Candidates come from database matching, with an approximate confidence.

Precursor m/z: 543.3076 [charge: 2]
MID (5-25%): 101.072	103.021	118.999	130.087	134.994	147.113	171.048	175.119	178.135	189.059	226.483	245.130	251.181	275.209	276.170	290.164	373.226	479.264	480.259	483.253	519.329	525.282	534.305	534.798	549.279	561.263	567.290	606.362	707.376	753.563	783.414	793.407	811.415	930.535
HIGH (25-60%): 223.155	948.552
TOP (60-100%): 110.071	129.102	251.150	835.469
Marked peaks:
147.113: y1 +K
275.209: y2 +K
519.329: y4 +PF
606.362: y5 +S
835.469: y7 +TQ
948.552: y8 +L
251.150: b2 +HL
480.259: b4 +TQ
567.290: b5 +S
811.415: b7 +PF
129.102: y1-H2O
130.087: y1-NH3
930.535: y8-H2O
549.279: b5-H2O
793.407: b7-H2O
223.155: a2
783.414: a7
534.305: precursor-H2O^2
534.798: precursor-NH3^2
245.130: internal PF
276.170: internal FK
373.226: internal PFK
101.072: imm(Q)
110.071: imm(H)
Leading candidate: HLTQSPFKK
Assignment confidence: 99%
Formula: C50H80N14O13; Theoretical neutral mass: 1084.6029 Da; Error: -2.1 ppm; Explained intensity: 82%; Bonds covered: 6 of 8; Protein's organism: Saccharomyces cerevisiae; Observed mass: 1084.601 Da; Order taken from the database: T3-Q4, P6-F7

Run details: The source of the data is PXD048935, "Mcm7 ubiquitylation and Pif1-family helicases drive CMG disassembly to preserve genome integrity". The sample was prepared from Saccharomyces cerevisiae. Conditions of this sample: strain: W303 background; material: cell extract immunoprecipitate; time: mid S-phase; extract: IgG immunoprecipitation, gel lane cut into 40 slices. Protein cleavage by trypsin. Instrument used: Orbitrap Exploris 480.